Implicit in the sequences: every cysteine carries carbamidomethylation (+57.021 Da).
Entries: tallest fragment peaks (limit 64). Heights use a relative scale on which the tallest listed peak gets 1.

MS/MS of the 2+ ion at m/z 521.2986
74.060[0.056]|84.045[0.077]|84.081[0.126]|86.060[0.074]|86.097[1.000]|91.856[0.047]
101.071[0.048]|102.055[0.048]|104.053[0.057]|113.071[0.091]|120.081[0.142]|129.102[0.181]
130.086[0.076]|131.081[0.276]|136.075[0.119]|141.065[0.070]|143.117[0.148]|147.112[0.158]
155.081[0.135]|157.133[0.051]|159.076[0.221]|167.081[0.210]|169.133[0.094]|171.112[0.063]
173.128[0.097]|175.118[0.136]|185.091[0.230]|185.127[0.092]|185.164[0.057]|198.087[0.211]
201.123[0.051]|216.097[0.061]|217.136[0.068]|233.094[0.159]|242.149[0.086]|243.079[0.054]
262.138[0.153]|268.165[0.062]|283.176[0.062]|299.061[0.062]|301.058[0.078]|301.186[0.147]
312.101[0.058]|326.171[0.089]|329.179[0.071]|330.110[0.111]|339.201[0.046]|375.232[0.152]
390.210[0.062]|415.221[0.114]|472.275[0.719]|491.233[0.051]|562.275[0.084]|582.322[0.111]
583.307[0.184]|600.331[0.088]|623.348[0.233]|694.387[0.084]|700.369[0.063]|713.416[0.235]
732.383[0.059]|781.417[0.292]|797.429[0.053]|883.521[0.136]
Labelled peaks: 74.060 immonium T | 84.045 immonium Q-17 | 84.081 immonium K-17 | 86.097 immonium L/I | 101.071 immonium Q | 129.102 y1-18 | 130.086 y1-17 | 131.081 a2 | 141.065 b2-18 | 143.117 internal-GL-28 | 147.112 y1 | 159.076 b2 | 171.112 internal-GL | 198.087 b3-18 | 216.097 b3 | 242.149 internal-LQ | 262.138 y2 | 301.186 a4 | 326.171 internal-PLD | 329.179 b4 | 339.201 internal-LQP | 472.275 y4 | 582.322 y5-18 | 583.307 y5-17 | 600.331 y5 | 713.416 y6 | 883.521 y8
Best candidate: GTGLLQPLDK
Confidence: 0.99
Molecular formula: C46H80N12O15
Protein: UPF0659 protein YMR090W (YMR090W, Q04304)
Species: Saccharomyces cerevisiae
Measured neutral mass: 1040.583 Da
Stretches of unproven order: G1-T2, P7-L8

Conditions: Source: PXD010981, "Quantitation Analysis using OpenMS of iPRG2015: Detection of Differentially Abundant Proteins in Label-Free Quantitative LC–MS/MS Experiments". Biological source: Saccharomyces cerevisiae. Experimental condition: strain: S288c (ATCC 204508); material: tryptic digest of whole cells with spiked-in protein digests; spike-in mixture: sample 1. The digestion used trypsin. Fragmentation: HCD; instrument: Q Exactive.